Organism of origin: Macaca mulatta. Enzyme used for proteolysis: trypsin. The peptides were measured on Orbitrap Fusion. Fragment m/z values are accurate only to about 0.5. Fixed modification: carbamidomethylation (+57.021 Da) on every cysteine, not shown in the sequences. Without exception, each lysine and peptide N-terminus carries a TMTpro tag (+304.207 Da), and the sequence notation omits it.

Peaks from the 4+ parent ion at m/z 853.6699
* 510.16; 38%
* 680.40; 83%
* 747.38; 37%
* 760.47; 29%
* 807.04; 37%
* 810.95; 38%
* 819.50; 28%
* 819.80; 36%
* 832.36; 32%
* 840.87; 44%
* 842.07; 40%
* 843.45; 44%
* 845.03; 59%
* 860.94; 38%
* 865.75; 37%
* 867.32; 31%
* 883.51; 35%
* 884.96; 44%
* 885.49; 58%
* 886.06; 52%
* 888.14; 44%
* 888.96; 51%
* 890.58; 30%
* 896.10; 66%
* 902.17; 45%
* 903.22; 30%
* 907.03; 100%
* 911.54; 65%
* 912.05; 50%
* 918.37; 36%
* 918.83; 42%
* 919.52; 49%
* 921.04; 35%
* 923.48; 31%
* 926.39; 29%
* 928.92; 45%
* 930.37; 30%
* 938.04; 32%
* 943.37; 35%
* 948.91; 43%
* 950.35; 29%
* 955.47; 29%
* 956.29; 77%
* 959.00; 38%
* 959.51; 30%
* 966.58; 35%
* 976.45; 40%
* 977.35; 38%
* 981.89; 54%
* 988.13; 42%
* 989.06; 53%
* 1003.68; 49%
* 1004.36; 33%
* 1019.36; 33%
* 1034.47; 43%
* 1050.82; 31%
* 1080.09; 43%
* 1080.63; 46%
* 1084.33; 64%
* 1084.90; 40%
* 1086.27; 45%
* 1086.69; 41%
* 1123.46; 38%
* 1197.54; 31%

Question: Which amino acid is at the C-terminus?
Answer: K = lysine.

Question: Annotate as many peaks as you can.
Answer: 680.40 y3, 843.45 y4, 907.03 y12++, 1080.09 y15++, 1123.46 y16++, 747.38 b3, 918.37 b5, 1034.47 b15++

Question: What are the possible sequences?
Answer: WQQGNTFSCSVMHEALHNHYTQK
Estimated confidence: secure